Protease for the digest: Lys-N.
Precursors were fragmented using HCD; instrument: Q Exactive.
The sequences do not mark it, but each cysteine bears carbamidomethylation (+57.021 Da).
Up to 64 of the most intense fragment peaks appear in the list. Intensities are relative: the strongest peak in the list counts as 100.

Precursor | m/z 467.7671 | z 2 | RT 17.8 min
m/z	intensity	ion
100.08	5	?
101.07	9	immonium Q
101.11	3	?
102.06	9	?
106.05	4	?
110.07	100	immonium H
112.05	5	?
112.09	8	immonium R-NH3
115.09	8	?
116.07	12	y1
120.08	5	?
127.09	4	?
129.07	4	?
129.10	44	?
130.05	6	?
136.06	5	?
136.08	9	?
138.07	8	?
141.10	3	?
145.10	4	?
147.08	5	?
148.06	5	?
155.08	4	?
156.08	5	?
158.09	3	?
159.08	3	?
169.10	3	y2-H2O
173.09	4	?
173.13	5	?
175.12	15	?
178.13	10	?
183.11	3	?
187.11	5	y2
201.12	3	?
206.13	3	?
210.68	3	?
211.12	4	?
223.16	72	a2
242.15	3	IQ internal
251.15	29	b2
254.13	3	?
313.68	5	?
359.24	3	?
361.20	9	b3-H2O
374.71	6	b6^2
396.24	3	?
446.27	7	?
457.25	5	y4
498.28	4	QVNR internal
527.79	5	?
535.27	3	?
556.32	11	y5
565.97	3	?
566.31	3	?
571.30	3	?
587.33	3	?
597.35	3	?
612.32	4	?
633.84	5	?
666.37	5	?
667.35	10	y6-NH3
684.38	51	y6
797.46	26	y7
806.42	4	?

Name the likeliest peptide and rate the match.
HIQVNRAP
Certainty: 0.99